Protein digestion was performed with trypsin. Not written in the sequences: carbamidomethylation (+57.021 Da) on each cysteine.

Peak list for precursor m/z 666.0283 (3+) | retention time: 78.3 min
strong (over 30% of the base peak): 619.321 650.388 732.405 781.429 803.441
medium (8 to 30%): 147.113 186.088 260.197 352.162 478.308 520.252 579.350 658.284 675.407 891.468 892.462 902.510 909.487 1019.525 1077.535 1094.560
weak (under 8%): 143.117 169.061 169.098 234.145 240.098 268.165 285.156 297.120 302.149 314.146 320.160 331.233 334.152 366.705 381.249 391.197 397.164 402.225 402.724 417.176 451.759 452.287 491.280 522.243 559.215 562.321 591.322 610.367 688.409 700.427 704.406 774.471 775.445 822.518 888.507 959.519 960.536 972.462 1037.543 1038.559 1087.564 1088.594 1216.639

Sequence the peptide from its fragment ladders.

The neutral mass is 1995.063 Da for the 3+ precursor at m/z 666.0283.

Here is the y series, read from the C-terminus and starting from water plus a proton (19.018):
y1 147.113: +128.095 = K
y2 260.197: +113.084 = L/I
y3 331.233: +71.036 = A
y5 579.350: +248.117 = a gap that fits F + T (order open)
y6 650.388: +71.038 = A
y7 781.429: +131.041 = M
y8 909.487: +128.058 = Q
y9 1037.543: +128.056 = Q
y10 1094.560: +57.017 = G
MH+ exceeds the last y ion by 901.51, corresponding to an unassigned stretch

Reading from the N-terminal end, the b series starts at a proton (1.007):
b? 352.162: +351.155 = an unassigned stretch
b? 520.252: +168.090 = a gap that fits A + P (order open)
b? 619.321: +99.069 = V
b? 732.405: +113.084 = L/I
b? 803.441: +71.036 = A
b? 902.510: +99.069 = V

These singly charged ions give only part of the sequence: (351.155 Da)(168.090 Da)VLAVGQQMA(248.117 Da)ALK. L stands for leucine or isoleucine, which have the same mass.

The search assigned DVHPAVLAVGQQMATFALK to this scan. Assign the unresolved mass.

The gap of 351.155 is DVH, calculated 351.154.
The gap of 168.090 is PA, calculated 168.090.
The gap of 248.117 is TF, calculated 248.116.
Calculated mass 1995.061 Da; observed 1995.063 Da.

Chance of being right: 99%
Peak labels: 147.113 -> y1 +K, 260.197 -> y2 +L, 331.233 -> y3 +A, 579.350 -> y5 +TF, 650.388 -> y6 +A, 781.429 -> y7 +M, 909.487 -> y8 +Q, 1037.543 -> y9 +Q, 1094.560 -> y10 +G, 352.162 -> b3 +DVH, 520.252 -> b5 +PA, 619.321 -> b6 +V, 732.405 -> b7 +L, 366.705 -> b7^2, 803.441 -> b8 +A, 402.225 -> b8^2, 902.510 -> b9 +V, 451.759 -> b9^2, 562.321 -> y5-NH3, 891.468 -> y8-H2O, 892.462 -> y8-NH3, 1077.535 -> y10-NH3, 334.152 -> b3-H2O, 591.322 -> a6, 704.406 -> a7, 775.445 -> a8, 169.098 -> internal-PA, 186.088 -> internal-GQ, 268.165 -> internal-PAV, 285.156 -> internal-VGQ, 302.149 -> internal-ATF-H2O, 314.146 -> internal-GQQ, 320.160 -> internal-ATF, 381.249 -> internal-PAVL, 391.197 -> internal-ATFA, 452.287 -> internal-PAVLA